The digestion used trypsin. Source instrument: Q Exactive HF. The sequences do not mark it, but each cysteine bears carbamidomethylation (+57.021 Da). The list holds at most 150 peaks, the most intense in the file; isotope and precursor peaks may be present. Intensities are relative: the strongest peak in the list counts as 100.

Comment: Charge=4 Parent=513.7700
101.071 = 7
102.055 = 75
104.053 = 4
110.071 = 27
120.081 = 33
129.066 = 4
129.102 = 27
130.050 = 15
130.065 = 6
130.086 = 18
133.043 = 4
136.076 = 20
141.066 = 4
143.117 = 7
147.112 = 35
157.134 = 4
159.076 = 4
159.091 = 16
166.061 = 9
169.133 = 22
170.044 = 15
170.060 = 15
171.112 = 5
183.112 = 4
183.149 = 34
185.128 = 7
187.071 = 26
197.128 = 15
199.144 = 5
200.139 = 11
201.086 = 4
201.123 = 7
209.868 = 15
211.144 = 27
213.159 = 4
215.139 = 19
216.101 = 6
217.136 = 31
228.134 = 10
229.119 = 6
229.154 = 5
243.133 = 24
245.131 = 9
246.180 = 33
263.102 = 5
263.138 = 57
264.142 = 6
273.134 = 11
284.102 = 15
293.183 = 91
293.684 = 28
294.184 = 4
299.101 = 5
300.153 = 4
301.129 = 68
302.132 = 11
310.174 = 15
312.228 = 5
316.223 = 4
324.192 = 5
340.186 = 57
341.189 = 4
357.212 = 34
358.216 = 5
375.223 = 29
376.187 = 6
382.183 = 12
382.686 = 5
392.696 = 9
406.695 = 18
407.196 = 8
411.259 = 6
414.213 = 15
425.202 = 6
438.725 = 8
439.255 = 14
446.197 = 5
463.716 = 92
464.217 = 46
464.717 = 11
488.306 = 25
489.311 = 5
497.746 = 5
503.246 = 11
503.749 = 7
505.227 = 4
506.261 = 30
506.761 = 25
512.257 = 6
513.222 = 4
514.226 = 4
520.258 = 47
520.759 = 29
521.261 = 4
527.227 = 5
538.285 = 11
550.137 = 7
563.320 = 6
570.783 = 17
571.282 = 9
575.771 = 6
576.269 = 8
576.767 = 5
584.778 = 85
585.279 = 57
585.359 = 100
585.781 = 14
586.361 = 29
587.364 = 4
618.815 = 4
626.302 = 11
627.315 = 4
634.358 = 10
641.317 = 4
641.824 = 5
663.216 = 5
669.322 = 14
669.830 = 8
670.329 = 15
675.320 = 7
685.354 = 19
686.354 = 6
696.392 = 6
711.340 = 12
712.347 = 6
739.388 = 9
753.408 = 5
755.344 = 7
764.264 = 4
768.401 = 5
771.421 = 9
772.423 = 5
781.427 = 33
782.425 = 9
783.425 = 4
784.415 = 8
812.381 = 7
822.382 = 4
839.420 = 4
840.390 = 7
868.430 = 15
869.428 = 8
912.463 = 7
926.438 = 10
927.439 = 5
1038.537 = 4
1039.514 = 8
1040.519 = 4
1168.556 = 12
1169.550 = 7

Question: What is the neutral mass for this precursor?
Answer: 2051.051 Da [(m/z − 1.00728) × 4].

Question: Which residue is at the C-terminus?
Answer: Lysine (K).

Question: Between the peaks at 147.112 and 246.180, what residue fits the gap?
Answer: The residue matching the gap of 99.068 is valine (V), residue mass 99.068.

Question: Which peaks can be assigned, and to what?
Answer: 147.11 (y1) | 246.18 (y2) | 375.22 (y3) | 488.31 (y4) | 585.36 (y5) | 293.18 (y5(2+)) | 771.42 (y7) | 301.13 (b2) | 414.21 (b3) | 675.32 (b5) | 812.38 (b6) | 406.70 (b6(2+)) | 463.72 (b7(2+)) | 1039.51 (b8) | 520.26 (b8(2+)) | 1168.56 (b9) | 584.78 (b9(2+)) | 641.32 (b10(2+)) | 839.42 (b14(2+)) | 129.10 (y1-18) | 130.09 (y1-17) | 229.15 (y2-17) | 357.21 (y3-18) | 696.39 (y6-18) | 753.41 (y7-18) | 575.77 (b9-18(2+)) | 576.27 (b9-17(2+)) | 273.13 (a2) | 143.12 (int. IG-28) | 159.08 (int. GE-28) | 171.11 (int. IG) | 183.15 (int. PI-28) | 187.07 (int. GE) | 200.14 (int. LN-28) | 201.12 (int. EV-28) | 211.14 (int. PI) | 215.14 (int. IE-28) | 228.13 (int. LN) | 229.12 (int. EV) | 243.13 (int. IE) | 300.15 (int. EIG) | 340.19 (int. EPI) | 439.26 (int. PIEV) | 512.26 (int. HLNF) | 513.22 (int. NFHN) | 102.06 (immonium E) | 110.07 (immonium H) | 120.08 (immonium F) | 136.08 (immonium Y) | 293.68 (y5(2+)+i) | 294.18 (y5(2+)+2i) | 302.13 (b2+i) | 341.19 (int. EPI+i) | 358.22 (y3-18+i) | 407.20 (b6(2+)+i) | 464.22 (b7(2+)+i) | 464.72 (b7(2+)+2i) | 489.31 (y4+i) | 520.76 (b8(2+)+i) | 521.26 (b8(2+)+2i) | 576.77 (b9-17(2+)+i) | 585.28 (b9(2+)+i) | 585.78 (b9(2+)+2i) | 586.36 (y5+i) | 587.36 (y5+2i) | 641.82 (b10(2+)+i) | 772.42 (y7+i) | 1040.52 (b8+i) | 1169.55 (b9+i)

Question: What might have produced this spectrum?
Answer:
  YHLNFHNIEIGEPIEVK [confident, 99%]